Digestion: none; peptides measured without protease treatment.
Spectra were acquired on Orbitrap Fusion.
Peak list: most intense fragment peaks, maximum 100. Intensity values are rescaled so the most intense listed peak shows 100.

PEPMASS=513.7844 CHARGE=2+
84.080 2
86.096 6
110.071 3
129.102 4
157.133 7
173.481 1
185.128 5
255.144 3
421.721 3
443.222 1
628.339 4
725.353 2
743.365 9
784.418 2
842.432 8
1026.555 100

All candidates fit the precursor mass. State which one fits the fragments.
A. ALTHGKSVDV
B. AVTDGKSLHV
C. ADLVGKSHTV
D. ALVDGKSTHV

ALVDGKSTHV, candidate D.

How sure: very high, 99%
Annotated peaks: y2 = 255.144, y4 = 443.222, y6 = 628.339, y7 = 743.365, y8 = 842.432, y8++ = 421.721, b2 = 185.128, y7-H2O = 725.353, a2 = 157.133, parent = 1026.555, immonium K-NH3 = 84.080, immonium L/I = 86.096, immonium H = 110.071